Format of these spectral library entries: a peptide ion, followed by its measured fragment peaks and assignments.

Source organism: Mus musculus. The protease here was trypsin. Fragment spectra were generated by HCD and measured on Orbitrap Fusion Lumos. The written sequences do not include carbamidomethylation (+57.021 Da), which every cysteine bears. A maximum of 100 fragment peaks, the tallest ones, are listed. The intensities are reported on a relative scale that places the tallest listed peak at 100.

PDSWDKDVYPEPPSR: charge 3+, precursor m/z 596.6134
120.081 / 8%; 129.066 / 5%
129.102 / 9%; 136.076 / 26% (imm Y)
147.113 / 7%; 157.099 / 3%
159.092 / 3% (imm W); 169.098 / 5%
169.134 / 5%; 172.073 / 4%
175.120 / 4% (y1); 185.093 / 7% (a2)
197.129 / 3%; 199.109 / 10%
213.088 / 10% (b2); 226.156 / 5%
227.104 / 11%; 228.633 / 12% (y4(2+))
234.125 / 11%; 243.110 / 30%
244.167 / 45%; 262.121 / 4%
274.120 / 4%; 276.158 / 3%
283.146 / 4%; 298.142 / 24%
300.124 / 6% (b3); 311.142 / 4%
319.142 / 4%; 341.681 / 9% (y6(2+))
345.158 / 8%; 355.200 / 11%
359.205 / 7% (y3); 361.157 / 3%
362.184 / 14%; 373.210 / 4%
390.178 / 9%; 396.225 / 3%
397.211 / 8%; 422.680 / 11% (b7(2+))
423.197 / 3%; 425.187 / 4%
437.185 / 10%; 438.246 / 3% (y4-H2O)
439.232 / 10% (y4-NH3); 440.208 / 3%
444.239 / 6%; 456.260 / 93% (y4)
458.215 / 10%; 463.203 / 3% (b8-H2O(2+))
465.183 / 6%; 467.747 / 9%
471.209 / 3%; 472.214 / 4% (b8(2+))
480.229 / 3%; 481.704 / 3%
486.202 / 3% (b4); 504.206 / 4%
508.223 / 28%; 509.264 / 3%
523.286 / 3%; 525.247 / 4%
531.240 / 3%; 536.222 / 8%
539.750 / 9%; 541.302 / 100%
553.249 / 4%; 560.274 / 5%
562.266 / 3%; 564.249 / 4%
567.292 / 3% (y5-H2O); 585.301 / 9% (y5)
601.231 / 9% (b5); 607.291 / 7%
618.261 / 3%; 632.273 / 4%
635.287 / 3%; 640.370 / 46%
667.322 / 3%; 682.355 / 71% (y6)
729.314 / 6% (b6); 731.342 / 3%
738.362 / 13%; 747.309 / 3%
788.375 / 3% (y13(2+)); 803.432 / 50%
826.343 / 8% (b7-H2O); 837.430 / 6%
844.350 / 13% (b7); 845.409 / 13% (y7)
846.388 / 5%; 866.405 / 3%
915.426 / 3% (a8); 934.482 / 11%
943.416 / 13% (b8); 944.464 / 7%
950.500 / 18%; 1007.418 / 3%
1059.510 / 5% (y9); 1106.483 / 6% (b9)
ID confidence: almost certain, 99%

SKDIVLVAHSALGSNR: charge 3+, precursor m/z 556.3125
120.081 / 11%; 129.102 / 100%
130.086 / 12%; 136.075 / 11%
141.101 / 6%; 143.081 / 8%
147.113 / 25%; 157.099 / 6%
157.133 / 28%; 169.097 / 8%
175.119 / 12% (y1); 185.128 / 9%
185.164 / 6%; 198.087 / 5%
198.125 / 5% (b2-H2O); 201.123 / 11%
204.135 / 6%; 209.099 / 5%
213.159 / 11%; 216.135 / 12% (b2)
218.150 / 9%; 225.099 / 5%
226.119 / 11%; 229.120 / 12%
233.099 / 5%; 240.134 / 10%
244.132 / 8%; 260.198 / 5%
272.123 / 5%; 283.143 / 5%
301.131 / 7%; 315.203 / 38%
319.144 / 5%; 328.188 / 21%
331.161 / 11% (b3); 357.182 / 7%
376.185 / 11%; 405.210 / 7%
412.214 / 5% (y8-H2O(2+)); 421.222 / 9% (y8(2+))
421.718 / 5%; 428.277 / 6%
433.217 / 8% (y4); 441.273 / 9%
442.266 / 6%; 442.782 / 8%
455.246 / 12%; 456.740 / 6% (y9(2+))
467.236 / 9%; 485.242 / 10%
489.276 / 8%; 500.285 / 7%
506.272 / 5% (y10(2+)); 506.768 / 6%
515.319 / 11%; 539.311 / 14%
540.326 / 5%; 546.303 / 8% (y5)
547.808 / 9%; 563.312 / 6%
598.330 / 5%; 610.396 / 12%
611.388 / 4%; 612.345 / 7% (y12(2+))
612.847 / 11% (y12(2+) M+1); 613.360 / 12%
614.378 / 7%; 617.336 / 10% (y6)
618.327 / 5%; 628.388 / 16%
629.341 / 6%; 652.338 / 8%
667.346 / 5%; 684.398 / 8%
685.385 / 12%; 704.369 / 34% (y7)
707.447 / 18%; 726.395 / 9% (y14(2+))
726.902 / 14% (y14(2+) M+1); 739.422 / 9%
756.462 / 17%; 780.418 / 5%
798.438 / 8%; 799.425 / 22%
809.404 / 5%; 811.422 / 13%
841.431 / 18% (y8); 854.506 / 7%
880.405 / 13%; 895.459 / 5%
910.468 / 6%; 912.467 / 27% (y9)
914.442 / 6%; 927.474 / 7%
928.493 / 6%; 970.466 / 7%
984.550 / 5%; 1011.526 / 15% (y10)
1015.541 / 6%; 1124.599 / 8% (y11)
ID confidence: almost certain, 99%